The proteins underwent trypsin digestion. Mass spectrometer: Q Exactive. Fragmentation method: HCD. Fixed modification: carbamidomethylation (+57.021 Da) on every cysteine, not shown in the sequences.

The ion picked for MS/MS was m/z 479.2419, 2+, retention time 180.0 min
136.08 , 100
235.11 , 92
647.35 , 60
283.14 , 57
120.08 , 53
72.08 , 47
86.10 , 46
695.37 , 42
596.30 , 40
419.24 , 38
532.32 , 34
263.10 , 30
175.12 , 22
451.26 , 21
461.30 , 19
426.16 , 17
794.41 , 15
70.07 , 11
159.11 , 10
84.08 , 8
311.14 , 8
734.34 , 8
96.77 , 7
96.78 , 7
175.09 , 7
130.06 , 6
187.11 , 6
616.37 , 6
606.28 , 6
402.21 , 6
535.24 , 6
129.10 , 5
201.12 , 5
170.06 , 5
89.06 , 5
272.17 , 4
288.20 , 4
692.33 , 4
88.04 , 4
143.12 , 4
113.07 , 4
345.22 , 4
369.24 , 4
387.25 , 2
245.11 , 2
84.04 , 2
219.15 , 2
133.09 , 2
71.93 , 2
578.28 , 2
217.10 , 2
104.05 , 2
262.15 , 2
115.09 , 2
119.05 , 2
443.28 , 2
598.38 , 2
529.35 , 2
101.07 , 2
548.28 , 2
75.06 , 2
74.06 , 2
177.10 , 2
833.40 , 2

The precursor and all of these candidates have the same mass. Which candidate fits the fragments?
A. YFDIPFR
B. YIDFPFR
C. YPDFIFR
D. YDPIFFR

A (YFDIPFR).

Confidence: almost certain
Peak annotations: 70.07 Imm-P | 86.10 Imm-L/I | 88.04 Imm-D | 120.08 Imm-F | 136.08 Imm-Y | 175.12 y1 | 235.11 int FD-CO | 263.10 int FD | 283.14 a2 | 311.14 b2 | 402.21 y3-NH3 | 419.24 y3 | 426.16 b3 | 532.32 y4 | 647.35 y5 | 794.41 y6